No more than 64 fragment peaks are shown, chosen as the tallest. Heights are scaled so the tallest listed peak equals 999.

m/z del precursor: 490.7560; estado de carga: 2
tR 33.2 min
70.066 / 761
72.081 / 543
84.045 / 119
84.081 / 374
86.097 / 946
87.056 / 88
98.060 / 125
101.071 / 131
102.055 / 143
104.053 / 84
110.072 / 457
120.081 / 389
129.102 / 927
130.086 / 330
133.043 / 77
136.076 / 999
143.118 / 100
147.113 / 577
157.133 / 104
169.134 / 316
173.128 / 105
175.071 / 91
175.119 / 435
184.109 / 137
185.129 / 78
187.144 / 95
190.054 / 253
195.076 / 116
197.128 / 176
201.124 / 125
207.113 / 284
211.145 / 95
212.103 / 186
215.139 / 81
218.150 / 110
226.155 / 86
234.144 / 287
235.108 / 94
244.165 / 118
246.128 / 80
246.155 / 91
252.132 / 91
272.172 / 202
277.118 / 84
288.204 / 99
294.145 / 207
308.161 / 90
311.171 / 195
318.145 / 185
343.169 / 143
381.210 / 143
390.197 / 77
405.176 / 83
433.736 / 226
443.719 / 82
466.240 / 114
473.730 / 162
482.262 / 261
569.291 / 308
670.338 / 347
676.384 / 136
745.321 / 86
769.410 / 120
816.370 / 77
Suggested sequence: NPVTSTFSK - 99%
Elemental formula: C43H69N11O15
Calculated monoisotopic mass: 979.4975 Da
Error: -0.0 ppm
Matched intensity: 46%
Backbone bonds with an ion: 8 of 8
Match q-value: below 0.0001
Protein: 5'-AMP-activated protein kinase catalytic subunit alpha-1 (Prkaa1, Q5EG47)
Position in protein: 449-457
Residues whose order the peaks leave open: none
Peak identities:
| m/z | ion |
|---|---|
| 70.066 | immonium P |
| 72.081 | immonium V |
| 84.081 | immonium K-NH3 |
| 87.056 | a1 |
| 120.081 | immonium F |
| 129.102 | y1-H2O |
| 130.086 | y1-NH3 |
| 147.113 | y1 |
| 184.109 | a2 |
| 195.076 | b2-NH3 |
| 212.103 | b2 |
| 234.144 | y2 |
| 294.145 | b3-NH3 |
| 311.171 | b3 |
| 381.210 | y3 |
| 433.736 | y8++ |
| 482.262 | y4 |
| 569.291 | y5 |
| 670.338 | y6 |
| 769.410 | y7 |

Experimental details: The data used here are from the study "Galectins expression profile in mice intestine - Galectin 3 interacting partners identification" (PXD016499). Source species: Mus musculus. The sample: strain: C57BL/6; material: jejunum enterocytes. Protein cleavage by trypsin. Ions fragmented via HCD.